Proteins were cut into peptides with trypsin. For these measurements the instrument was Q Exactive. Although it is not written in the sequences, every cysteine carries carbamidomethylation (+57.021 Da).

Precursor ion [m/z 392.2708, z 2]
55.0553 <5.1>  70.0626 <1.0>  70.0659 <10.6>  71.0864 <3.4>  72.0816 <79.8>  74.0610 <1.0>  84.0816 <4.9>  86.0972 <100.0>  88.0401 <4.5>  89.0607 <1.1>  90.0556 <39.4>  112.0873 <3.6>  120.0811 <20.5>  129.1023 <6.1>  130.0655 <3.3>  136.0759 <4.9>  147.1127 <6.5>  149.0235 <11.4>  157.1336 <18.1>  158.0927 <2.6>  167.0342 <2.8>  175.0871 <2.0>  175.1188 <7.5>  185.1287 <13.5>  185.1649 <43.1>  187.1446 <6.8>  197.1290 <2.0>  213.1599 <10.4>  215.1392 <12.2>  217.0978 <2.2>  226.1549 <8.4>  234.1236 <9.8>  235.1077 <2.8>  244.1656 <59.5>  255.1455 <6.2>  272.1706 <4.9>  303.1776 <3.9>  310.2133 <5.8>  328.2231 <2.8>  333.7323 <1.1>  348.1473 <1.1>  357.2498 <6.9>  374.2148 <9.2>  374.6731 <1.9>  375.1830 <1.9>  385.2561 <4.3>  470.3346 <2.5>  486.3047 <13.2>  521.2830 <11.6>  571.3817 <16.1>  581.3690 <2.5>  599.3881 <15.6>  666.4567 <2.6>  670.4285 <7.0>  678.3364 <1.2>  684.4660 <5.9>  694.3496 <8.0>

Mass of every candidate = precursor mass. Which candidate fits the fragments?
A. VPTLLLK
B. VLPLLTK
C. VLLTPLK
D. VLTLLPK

The answer is D. A count of matched b and y ions gives 3 for A, 5 for B, 5 for C and 7 for D.

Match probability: 99%
Fragment ions: imm(P) (70.0659), imm(V) (72.0816), imm(T) (74.0610), imm(K-NH3) (84.0816), imm(L/I) (86.0972), y1-H2O+ (129.1023), y1+ (147.1127), a2+ (185.1649), internal-LT-CO (187.1446), internal-LT-H2O (197.1290), b2+ (213.1599), internal-LT (215.1392), y2-H2O+ (226.1549), y2+ (244.1656), internal-LTL-H2O (310.2133), internal-LTL (328.2231), y6-H2O++ (333.7323), y3+ (357.2498), y4+ (470.3346), y5+ (571.3817), y6-H2O+ (666.4567), y6+ (684.4660)
Probable co-eluting peptide: LALTIPR, charge 2, m/z 392.26; its peaks: y1+ (175.1188), b2+ (185.1287), y2+ (272.1706), y3+ (385.2561), y4+ (486.3047), y5+ (599.3881), y6+ (670.4285)